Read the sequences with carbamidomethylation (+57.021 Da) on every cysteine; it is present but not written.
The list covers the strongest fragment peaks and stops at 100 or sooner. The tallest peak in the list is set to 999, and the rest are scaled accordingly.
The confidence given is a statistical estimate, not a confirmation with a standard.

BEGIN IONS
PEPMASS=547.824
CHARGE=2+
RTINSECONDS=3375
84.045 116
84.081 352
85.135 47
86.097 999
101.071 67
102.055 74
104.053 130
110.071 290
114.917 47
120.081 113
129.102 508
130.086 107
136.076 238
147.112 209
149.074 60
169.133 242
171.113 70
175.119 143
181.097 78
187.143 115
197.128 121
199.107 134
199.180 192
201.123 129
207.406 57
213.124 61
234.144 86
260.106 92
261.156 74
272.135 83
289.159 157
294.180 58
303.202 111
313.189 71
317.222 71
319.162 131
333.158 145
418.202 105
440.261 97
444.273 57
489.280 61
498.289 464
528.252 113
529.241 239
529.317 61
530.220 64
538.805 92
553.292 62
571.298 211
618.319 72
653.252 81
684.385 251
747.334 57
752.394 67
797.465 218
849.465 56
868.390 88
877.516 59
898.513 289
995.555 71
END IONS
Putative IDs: {"VPTLIMHGVK": "99%"}
Cleavages seen: 9 of 9; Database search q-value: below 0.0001; Neutral mass: 1093.633 Da
Assigned peaks: 86.097 is L/I immonium | 129.102 is y1-H2O | 498.289 is y9++ | 84.081 is K-NH3 immonium | 110.071 is H immonium | 898.513 is y8 | 684.385 is y6 | 169.133 is a2 | 797.465 is y7 | 571.298 is y5 | 147.112 is y1 | 199.107 is internal PT | 104.053 is M immonium | 197.128 is b2 | 303.202 is y3 | 130.086 is y1-NH3 | 440.261 is y4 | 181.097 is internal PT-H2O | 995.555 is y9 | 171.113 is internal PT-CO | 489.280 is y9-H2O++ | 849.465 is b8

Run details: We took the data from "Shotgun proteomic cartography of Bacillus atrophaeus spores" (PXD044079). organism=Bacillus atrophaeus ATCC 9372. Sample details: strain: ATCC 9372; material: spores; extract: SDS-PAGE single band, trypsin digest. The digestion used trypsin. Instrument of acquisition: Q Exactive HF.